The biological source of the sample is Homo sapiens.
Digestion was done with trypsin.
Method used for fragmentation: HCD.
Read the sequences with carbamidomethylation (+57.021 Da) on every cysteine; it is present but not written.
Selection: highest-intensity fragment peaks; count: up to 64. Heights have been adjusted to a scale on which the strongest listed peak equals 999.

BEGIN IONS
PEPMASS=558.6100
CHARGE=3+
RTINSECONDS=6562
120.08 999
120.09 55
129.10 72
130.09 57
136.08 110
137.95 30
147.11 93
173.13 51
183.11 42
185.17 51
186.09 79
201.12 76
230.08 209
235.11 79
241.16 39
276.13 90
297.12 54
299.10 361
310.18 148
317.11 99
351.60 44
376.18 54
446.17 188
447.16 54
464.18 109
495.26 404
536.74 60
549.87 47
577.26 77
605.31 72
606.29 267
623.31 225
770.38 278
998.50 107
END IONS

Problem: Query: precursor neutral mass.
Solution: 1672.808 Da, obtained as 3 × (m/z − 1.00728).

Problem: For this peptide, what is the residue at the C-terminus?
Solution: Lysine (K)

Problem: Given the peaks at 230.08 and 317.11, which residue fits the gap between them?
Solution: The spacing comes out at 87.03. That corresponds to serine (S), residue mass 87.03.

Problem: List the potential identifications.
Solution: NDSFIVDLFQGQYK
Posterior probability: 99%

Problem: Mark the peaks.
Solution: 120.08 -> imm F, 129.10 -> y1-H2O+, 130.09 -> y1-NH3+, 136.08 -> imm Y, 147.11 -> y1+, 186.09 -> int. QG, 230.08 -> b2+, 235.11 -> int. SF, 276.13 -> int. FQ, 299.10 -> b3-H2O+, 310.18 -> y2+, 317.11 -> b3+, 446.17 -> b4-H2O+, 464.18 -> b4+, 495.26 -> y4+, 577.26 -> b5+, 606.29 -> y5-NH3+, 623.31 -> y5+, 770.38 -> y6+, 998.50 -> y8+

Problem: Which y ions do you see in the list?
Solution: y1, y2, y4, y5, y6 and y8.